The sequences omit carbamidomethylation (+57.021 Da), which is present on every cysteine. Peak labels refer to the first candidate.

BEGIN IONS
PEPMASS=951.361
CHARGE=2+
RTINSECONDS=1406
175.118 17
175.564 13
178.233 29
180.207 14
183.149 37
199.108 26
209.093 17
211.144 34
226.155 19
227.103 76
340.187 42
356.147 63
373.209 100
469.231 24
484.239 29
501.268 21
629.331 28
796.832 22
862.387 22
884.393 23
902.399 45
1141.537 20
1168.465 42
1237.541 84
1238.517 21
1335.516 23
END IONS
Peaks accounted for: {"373.209": "y3 +PEK", "501.268": "y4 +Q", "629.331": "y5 +Q", "211.144": "b2 +LP", "340.187": "b3 +E", "469.231": "b4 +E", "484.239": "y4-NH3", "1335.516": "y11-H3PO4", "183.149": "a2", "356.147": "int PEE"}
Plausible peptides:
  LPEEPS[+79.9663]S[+79.9663]EDEQQPEK 90%
Molecular formula: C72H114N18O38P2
Monoisotopic mass: 1900.7017 Da
Matched intensity: 45%
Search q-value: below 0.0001
Organism: Mus musculus
Stretches of unproven order: L1-P2, P5-E10, P13-K15

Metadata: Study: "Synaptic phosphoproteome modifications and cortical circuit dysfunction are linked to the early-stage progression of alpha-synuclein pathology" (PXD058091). Taxon: Mus musculus. Sample conditions: strain: C57; material: sensorimotor cortex homogenate; treatment: monomeric alpha-synuclein (control); time: 3 months post-injection; extract: phosphopeptide enrichment (PolyMAC). Proteins were proteolysed with trypsin. Acquired on Orbitrap Fusion Lumos with HCD.